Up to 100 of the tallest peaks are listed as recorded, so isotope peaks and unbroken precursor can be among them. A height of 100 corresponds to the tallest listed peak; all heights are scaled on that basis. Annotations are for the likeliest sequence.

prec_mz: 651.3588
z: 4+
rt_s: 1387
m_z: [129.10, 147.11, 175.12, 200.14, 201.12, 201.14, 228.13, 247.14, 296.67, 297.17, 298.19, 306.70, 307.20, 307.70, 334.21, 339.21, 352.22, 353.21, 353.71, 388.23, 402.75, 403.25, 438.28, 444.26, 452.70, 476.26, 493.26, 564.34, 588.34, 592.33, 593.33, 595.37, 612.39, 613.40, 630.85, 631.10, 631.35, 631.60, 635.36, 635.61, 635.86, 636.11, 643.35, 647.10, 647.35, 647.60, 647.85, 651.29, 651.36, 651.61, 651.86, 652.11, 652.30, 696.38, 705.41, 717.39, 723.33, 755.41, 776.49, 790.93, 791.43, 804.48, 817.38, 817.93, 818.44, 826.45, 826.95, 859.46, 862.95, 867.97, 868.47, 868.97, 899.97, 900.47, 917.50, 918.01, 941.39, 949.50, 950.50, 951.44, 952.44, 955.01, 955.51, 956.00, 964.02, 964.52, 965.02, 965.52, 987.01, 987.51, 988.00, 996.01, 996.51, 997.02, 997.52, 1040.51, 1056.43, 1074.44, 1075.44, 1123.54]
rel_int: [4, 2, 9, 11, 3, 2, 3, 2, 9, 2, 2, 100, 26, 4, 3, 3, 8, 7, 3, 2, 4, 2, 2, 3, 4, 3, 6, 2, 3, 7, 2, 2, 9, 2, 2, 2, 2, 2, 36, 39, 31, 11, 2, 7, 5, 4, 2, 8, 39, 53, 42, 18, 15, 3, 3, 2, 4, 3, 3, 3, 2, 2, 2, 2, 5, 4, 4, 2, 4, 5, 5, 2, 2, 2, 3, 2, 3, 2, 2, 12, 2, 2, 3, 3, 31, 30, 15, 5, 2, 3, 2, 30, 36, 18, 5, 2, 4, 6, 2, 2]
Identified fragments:
306.70: y5(2+)
651.61: precursor(4+)+i
651.86: precursor(4+)+2i
635.61: precursor-CH4SO(4+)+i
651.36: precursor(4+)
996.51: b18(2+)+i
635.36: precursor-CH4SO(4+)
635.86: precursor-CH4SO(4+)+2i
996.01: b18(2+)
307.20: y5(2+)+i
997.02: b18(2+)+2i
652.11: precursor(4+)+3i
636.11: precursor-CH4SO(4+)+3i
612.39: y5
175.12: y1
296.67: b5(2+)
353.21: b6(2+)
592.33: b5
647.10: precursor-NH3(4+)
493.26: b4
997.52: b18(2+)+3i
867.97: y16-CH4SO(2+)
868.47: y16-CH4SO(2+)+i
647.35: precursor-NH3(4+)+i
647.60: precursor-NH3(4+)+2i
826.95: y15(2+)+i
307.70: y5(2+)+2i
402.75: b7(2+)
826.45: y15(2+)
476.26: b8(2+)
705.41: b6
776.49: a7
201.12: int(SI)
755.41: y13(2+)
790.93: y14(2+)
917.50: y17-CH4SO(2+)
987.51: b18-H2O(2+)+i
353.71: b6(2+)+i
696.38: y12-NH3(2+)
868.97: y16-CH4SO(2+)+2i
899.97: y16(2+)
900.47: y16(2+)+i
791.43: y14(2+)+i
987.01: b18-H2O(2+)
817.93: y15-NH3(2+)
647.85: precursor-NH3(4+)+3i
613.40: y5+i
949.50: y17(2+)
595.37: y5-NH3
247.14: b4(2+)
918.01: y17-CH4SO(2+)+i
564.34: a5
593.33: b5+i
403.25: b7(2+)+i
298.19: y5-NH3(2+)
297.17: b5(2+)+i
438.28: int(PALR)
804.48: b7
Assignment: QRAHVIVM[+15.9949]AATNRPNSIDPALRR
Posterior probability: 0.90
Mods: oxidation on M8
Chemical formula: C109H188N40O32S
Error: +1.0 ppm
Explained intensity: 74%
Bond coverage: 9 of 22
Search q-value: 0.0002
Source protein: Transitional endoplasmic reticulum ATPase (VCP, P55072)
Taxon: Homo sapiens
Measured neutral mass: 2601.406 Da
Order not shown by the fragments: Q1-H4, T11-D18, P19-R22

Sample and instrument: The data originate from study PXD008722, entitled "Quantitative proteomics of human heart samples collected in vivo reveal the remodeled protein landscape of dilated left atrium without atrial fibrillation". The sample material stems from Homo sapiens. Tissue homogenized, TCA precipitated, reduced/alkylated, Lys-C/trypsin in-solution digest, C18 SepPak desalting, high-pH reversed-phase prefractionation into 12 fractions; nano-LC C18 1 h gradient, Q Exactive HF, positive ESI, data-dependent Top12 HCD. The sample: material: right atrium biopsy; clinical group: mitral valve regurgitation; fraction: 7. Proteolysis was carried out with trypsin. Peptides were fragmented with HCD.